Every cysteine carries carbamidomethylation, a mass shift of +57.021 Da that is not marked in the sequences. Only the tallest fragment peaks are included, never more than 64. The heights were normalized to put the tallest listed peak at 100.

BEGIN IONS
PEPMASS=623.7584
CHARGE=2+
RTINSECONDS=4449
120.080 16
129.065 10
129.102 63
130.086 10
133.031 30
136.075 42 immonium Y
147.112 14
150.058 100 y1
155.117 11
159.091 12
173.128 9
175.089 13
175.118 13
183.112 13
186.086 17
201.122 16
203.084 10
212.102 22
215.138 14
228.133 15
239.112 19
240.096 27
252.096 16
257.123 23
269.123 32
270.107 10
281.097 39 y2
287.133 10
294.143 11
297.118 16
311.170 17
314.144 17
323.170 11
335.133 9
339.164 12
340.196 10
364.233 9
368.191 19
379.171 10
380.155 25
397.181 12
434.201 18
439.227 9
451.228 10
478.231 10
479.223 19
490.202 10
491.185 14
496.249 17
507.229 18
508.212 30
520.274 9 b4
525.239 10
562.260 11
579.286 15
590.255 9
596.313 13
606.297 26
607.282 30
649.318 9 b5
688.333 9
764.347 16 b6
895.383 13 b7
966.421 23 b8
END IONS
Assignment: YDKIEDMAMM (prob. 0.99)
Modifications: none
Molecular formula: C52H83N11O18S3
Monoisotopic mass: 1245.5080 Da
Mass error: -4.6 ppm
Explained intensity: 22%
Termini: one end was not made by the enzyme
Stretches of unproven order: Y1-I4

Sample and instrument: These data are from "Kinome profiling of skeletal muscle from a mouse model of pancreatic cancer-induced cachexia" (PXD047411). The sample was sourced from Mus musculus. Sample details: strain: C57BL/6J; material: quadriceps muscle; extract: multiplexed kinase inhibitor bead enrichment. Digest: trypsin. Instrument: Q Exactive HF; fragmentation: HCD.